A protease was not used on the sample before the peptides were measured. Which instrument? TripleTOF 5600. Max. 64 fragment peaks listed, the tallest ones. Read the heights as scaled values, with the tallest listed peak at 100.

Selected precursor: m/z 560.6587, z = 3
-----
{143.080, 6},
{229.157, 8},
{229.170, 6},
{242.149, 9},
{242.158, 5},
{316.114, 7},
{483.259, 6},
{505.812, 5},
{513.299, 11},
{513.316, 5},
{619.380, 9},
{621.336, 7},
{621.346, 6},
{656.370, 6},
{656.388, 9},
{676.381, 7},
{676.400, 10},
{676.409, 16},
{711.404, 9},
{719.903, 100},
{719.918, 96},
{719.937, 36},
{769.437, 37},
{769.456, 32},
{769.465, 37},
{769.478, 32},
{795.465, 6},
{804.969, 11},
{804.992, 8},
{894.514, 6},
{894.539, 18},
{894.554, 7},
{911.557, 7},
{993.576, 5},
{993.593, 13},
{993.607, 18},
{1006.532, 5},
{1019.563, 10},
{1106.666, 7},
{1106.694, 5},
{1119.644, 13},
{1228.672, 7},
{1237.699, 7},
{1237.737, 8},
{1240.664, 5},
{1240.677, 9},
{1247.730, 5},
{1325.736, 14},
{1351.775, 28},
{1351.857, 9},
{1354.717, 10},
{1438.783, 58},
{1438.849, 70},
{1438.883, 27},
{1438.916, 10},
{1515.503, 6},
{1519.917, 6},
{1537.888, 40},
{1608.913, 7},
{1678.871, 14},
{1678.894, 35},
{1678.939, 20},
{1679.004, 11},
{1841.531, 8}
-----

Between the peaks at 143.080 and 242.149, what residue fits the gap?
The gap equals 99.069 and corresponds to valine (V), which has a residue mass of 99.068.

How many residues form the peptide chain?
Peptide length = 16 residues.

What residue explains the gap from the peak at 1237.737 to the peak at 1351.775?
The gap amounts to 114.038; the matching residue is asparagine (N) at residue mass 114.043.

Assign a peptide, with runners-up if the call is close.
#1 AAVSNNIVVRPSRSPL (very strong, 99%)

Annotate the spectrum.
[(143.08, "b2"), (229.16, "y2"), (242.15, "b3"), (505.81, "y9++"), (513.30, "y14+++"), (619.38, "y11++"), (656.37, "y6"), (676.40, "y12++"), (711.40, "y13-NH3++"), (719.90, "y13++"), (769.44, "b8"), (795.47, "y7-NH3"), (804.97, "y15++"), (894.51, "y8-NH3"), (911.56, "y8"), (993.58, "y9-NH3"), (1106.67, "y10-NH3"), (1237.74, "y11"), (1351.78, "y12"), (1438.78, "y13"), (1519.92, "y14-H2O"), (1537.89, "y14"), (1608.91, "y15")]